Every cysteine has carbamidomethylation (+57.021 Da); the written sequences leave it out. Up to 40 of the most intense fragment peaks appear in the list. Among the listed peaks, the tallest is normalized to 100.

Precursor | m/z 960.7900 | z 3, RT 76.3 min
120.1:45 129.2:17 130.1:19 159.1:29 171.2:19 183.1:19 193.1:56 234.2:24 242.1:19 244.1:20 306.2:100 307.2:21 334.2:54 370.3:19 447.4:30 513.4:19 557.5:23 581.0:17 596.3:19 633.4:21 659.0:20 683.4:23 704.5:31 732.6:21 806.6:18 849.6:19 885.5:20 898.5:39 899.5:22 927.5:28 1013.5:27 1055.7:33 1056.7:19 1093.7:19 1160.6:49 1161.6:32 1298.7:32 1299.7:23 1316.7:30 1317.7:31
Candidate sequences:
  IGLNDQLQDWSFFGVFDGHAGENVSK (prob. 0.99)
Modifications: none
Monoisotopic mass: 2879.3515 Da
Matched intensity: 52%
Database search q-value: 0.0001
Organism: Exaiptasia diaphana
Precursor neutral mass: 2879.348 Da
Stretches of unproven order: I1-G2, L3-D5, Q6-W10, S11-F12, G14-V15, G18-H19, G21-E22, N23-V24, S25-K26
Ions assigned: imm. F = 120.1; y1-H2O = 129.2; y1-NH3 = 130.1; imm. W = 159.1; b2 = 171.2; y2 = 234.2; a4 = 370.3; y4 = 447.4; b5 = 513.4; y11++ = 581.0; y6 = 633.4; y13++ = 659.0; y7 = 704.5; y14++ = 732.6; y16++ = 849.6; y9 = 898.5; y9 isotope = 899.5; y10 = 1013.5; y11 = 1160.6; y11 isotope = 1161.6; y13 = 1316.7; y13 isotope = 1317.7

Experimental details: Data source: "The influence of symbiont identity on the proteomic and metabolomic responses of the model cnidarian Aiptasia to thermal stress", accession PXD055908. Taxon: Exaiptasia diaphana. Sample details: material: host tissue fraction (symbionts removed). Digestion protease: trypsin. Acquisition: HCD on Orbitrap Fusion Lumos. Fragments were measured at unit resolution, so match them within 0.5 m/z.